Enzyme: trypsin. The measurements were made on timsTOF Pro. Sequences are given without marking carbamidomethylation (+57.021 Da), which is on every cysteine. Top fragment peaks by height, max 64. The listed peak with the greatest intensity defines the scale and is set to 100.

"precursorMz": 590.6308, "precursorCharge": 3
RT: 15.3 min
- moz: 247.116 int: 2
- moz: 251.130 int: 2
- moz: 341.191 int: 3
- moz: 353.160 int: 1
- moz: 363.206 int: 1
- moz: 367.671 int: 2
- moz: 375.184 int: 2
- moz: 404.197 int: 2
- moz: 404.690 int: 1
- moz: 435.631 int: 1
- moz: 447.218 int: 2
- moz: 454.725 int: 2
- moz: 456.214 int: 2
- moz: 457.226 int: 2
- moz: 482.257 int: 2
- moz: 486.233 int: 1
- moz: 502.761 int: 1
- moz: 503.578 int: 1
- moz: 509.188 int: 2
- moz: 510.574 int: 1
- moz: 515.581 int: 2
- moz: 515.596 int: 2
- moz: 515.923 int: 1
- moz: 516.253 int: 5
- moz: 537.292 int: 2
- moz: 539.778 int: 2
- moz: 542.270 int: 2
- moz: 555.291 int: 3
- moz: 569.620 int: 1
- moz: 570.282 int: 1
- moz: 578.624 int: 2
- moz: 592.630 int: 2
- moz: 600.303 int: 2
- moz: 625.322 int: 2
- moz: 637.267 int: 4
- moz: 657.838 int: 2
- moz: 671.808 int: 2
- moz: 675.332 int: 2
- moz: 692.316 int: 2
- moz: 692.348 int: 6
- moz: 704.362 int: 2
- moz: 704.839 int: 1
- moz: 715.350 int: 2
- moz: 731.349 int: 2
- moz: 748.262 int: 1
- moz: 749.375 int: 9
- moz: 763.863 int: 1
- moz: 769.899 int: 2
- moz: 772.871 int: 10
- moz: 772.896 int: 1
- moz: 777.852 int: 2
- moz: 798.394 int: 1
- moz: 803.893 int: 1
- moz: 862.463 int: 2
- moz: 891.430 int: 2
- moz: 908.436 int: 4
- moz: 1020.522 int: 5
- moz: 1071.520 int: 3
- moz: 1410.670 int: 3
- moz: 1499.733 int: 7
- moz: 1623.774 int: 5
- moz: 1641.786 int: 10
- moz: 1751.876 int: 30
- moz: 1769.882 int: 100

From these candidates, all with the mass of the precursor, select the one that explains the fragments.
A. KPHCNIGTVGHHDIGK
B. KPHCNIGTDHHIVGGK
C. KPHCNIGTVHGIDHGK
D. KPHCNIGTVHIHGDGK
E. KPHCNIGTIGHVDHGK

Result: E, KPHCNIGTIGHVDHGK. Totals of matched b and y ions: 9 for A, 10 for B, 13 for C, 9 for D and 18 for E.

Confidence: 99%
Marked peaks: 341.19 [y3+], 375.18 [y7++], 404.20 [b7++], 454.73 [b8++], 456.21 [y4+], 482.26 [y9++], 502.76 [b9-NH3++], 509.19 [internal PHCN], 515.58 [y14+++], 539.78 [b10++], 555.29 [y5+], 657.84 [b12++], 675.33 [y6-NH3+], 692.35 [y6+], 715.35 [b13++], 731.35 [y7-H2O+], 749.38 [y7+], 763.86 [y14-H2O++], 772.87 [y14++], 803.89 [b15-NH3++], 862.46 [y8+], 891.43 [b8-NH3+], 908.44 [b8+], 1020.52 [y10+], 1623.77 [b15+], 1641.79 [y15+], 1769.88 [precursor+]